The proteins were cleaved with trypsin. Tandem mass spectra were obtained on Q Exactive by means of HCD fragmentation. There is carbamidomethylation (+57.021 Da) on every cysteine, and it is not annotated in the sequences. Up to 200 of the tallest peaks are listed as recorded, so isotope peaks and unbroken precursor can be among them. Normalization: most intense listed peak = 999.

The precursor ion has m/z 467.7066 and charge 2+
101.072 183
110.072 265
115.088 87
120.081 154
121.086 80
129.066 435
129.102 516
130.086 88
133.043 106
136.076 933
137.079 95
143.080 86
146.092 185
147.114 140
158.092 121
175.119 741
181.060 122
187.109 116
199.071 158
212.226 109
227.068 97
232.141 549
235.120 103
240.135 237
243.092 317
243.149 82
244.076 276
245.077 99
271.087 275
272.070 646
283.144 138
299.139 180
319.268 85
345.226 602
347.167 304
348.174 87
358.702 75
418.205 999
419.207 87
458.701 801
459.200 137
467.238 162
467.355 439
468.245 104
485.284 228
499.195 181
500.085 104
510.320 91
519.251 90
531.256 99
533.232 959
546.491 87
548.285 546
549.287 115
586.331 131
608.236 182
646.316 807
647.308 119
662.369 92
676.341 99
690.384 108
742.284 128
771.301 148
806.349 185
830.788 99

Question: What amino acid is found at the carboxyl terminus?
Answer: Arginine, symbol R.

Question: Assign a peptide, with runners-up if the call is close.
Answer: QCLDAGDR
Estimated confidence: 0.99
Other possibilities: n/a

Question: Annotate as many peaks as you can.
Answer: 101.072 [a1] | 129.066 [int AG] | 133.043 [immonium C(cam)] | 158.092 [y1-17] | 175.119 [y1] | 271.087 [b2-18] | 272.070 [b2-17] | 347.167 [y3] | 348.174 [y3 isotope] | 418.205 [y4] | 419.207 [y4 isotope] | 458.701 [precursor-18^2+] | 459.200 [precursor-18^2+ isotope] | 499.195 [b4-18] | 533.232 [y5] | 646.316 [y6] | 742.284 [b7-18] | 806.349 [y7]

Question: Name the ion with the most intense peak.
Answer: Identity of m/z 418.205: y4 - the last 4 residues (AGDR), charge 1+.